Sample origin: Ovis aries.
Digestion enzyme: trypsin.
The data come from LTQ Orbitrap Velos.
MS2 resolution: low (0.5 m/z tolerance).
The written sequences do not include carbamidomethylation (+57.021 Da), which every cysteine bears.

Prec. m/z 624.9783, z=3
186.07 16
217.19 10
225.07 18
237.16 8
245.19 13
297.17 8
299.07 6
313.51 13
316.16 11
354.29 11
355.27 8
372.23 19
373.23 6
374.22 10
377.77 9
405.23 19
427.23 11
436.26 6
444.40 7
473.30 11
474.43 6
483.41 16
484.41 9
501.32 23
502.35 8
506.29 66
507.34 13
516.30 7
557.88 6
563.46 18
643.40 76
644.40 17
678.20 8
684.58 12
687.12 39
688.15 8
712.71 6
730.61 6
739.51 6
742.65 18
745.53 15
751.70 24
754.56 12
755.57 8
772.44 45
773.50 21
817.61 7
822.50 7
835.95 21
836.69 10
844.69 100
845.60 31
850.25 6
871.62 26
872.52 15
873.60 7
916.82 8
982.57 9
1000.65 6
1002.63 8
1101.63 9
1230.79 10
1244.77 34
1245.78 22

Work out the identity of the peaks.
y_3 +TER: 405.23
y_4 +T: 506.29
y_5 +H: 643.40
y_6 +E: 772.44
y_7 +V: 871.62
y_7^2+: 436.26
y_8 +E: 1000.65
y_10 +PF: 1244.77
y_11^2+ +K: 687.12
y_12^2+ +E: 751.70
y_13^2+ +W: 844.69
y_13^3+: 563.46
b_2 +GK: 186.07
b_3 +W: 372.23
b_4 +E: 501.32
b_8: 1002.63
b_9 +V: 1101.63
b_10 +E: 1230.79
b_11^2+ +H: 684.58
b_14^2+ +TTE: 850.25
y_7-H2O^2+: 427.23
y_8-H2O: 982.57
y_12-H2O^2+: 742.65
b_3-H2O: 354.29
a_4: 473.30
b_3 isotope: 373.23
b_4 isotope: 502.35
y_4 isotope: 507.34
y_5 isotope: 644.40
y_6 isotope: 773.50
y_7 isotope: 872.52
y_10 isotope: 1245.78

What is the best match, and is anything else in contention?
GKWEKPFEVEHTTER
Est. probability: 0.99

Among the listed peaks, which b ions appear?
b2, b3, b4, b8, b9, b10, b11 and b14.

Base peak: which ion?
m/z 844.69 is labelled y_13^2+, which refers to the last 13 residues (WEKPFEVEHTTER), charge 2+.

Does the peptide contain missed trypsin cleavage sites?
The number of missed sites is 1: after K2.

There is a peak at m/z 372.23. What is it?
The ion b_3 gives the peak at m/z 372.23; it corresponds to the first 3 residues (GKW), charge 1+.